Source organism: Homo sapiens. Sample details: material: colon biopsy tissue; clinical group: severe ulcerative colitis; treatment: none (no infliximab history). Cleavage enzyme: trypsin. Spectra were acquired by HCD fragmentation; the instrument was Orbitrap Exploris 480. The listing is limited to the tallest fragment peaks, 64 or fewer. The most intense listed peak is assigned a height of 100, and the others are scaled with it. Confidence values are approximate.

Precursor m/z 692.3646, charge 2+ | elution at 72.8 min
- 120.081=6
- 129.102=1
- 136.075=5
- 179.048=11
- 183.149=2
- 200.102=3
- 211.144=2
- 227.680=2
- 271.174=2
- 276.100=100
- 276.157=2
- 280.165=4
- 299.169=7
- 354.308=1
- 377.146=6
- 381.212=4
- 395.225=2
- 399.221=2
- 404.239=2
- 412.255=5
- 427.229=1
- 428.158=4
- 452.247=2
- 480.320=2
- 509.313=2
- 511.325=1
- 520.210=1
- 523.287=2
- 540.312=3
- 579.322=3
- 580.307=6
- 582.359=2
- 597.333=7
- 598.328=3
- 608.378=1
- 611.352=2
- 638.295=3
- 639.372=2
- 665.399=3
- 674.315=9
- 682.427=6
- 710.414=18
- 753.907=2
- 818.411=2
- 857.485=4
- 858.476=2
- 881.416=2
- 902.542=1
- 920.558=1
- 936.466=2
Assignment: QAVLGAGLPISTPC[Carbamidomethyl]
Certainty: 99%
PTMs: carbamidomethylation on C14; Elemental formula: C60H102N16O19S; Monoisotopic mass: 1382.7228 Da; Precursor mass error: -5.9 ppm; Share of listed intensity explained: 72%; Cleavages seen: 10 of 13; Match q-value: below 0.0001; Protein's organism: Homo sapiens; Precursor neutral mass: 1382.715 Da; Residues the ladder does not order: Q1-A2, G5-A6, P9-I10
What each peak is:
- 120.081=6 ?
- 129.102=1 ?
- 136.075=5 ?
- 179.048=11 y1
- 183.149=2 LP-CO internal
- 200.102=3 b2
- 211.144=2 LP internal
- 227.680=2 ?
- 271.174=2 a3
- 276.100=100 y2
- 276.157=2 ?
- 280.165=4 ?
- 299.169=7 b3
- 354.308=1 ?
- 377.146=6 y3
- 381.212=4 ?
- 395.225=2 b4-NH3
- 399.221=2 PIST internal
- 404.239=2 ?
- 412.255=5 b4
- 427.229=1 ?
- 428.158=4 ?
- 452.247=2 b5-NH3
- 480.320=2 ?
- 509.313=2 ?
- 511.325=1 ?
- 520.210=1 ?
- 523.287=2 b6-NH3
- 540.312=3 b6
- 579.322=3 b7-H2O
- 580.307=6 b7-NH3
- 582.359=2 ?
- 597.333=7 b7
- 598.328=3 ?
- 608.378=1 ?
- 611.352=2 ?
- 638.295=3 ?
- 639.372=2 ?
- 665.399=3 ?
- 674.315=9 y6
- 682.427=6 ?
- 710.414=18 b8
- 753.907=2 ?
- 818.411=2 ?
- 857.485=4 ?
- 858.476=2 ?
- 881.416=2 ?
- 902.542=1 b10-H2O
- 920.558=1 b10
- 936.466=2 ?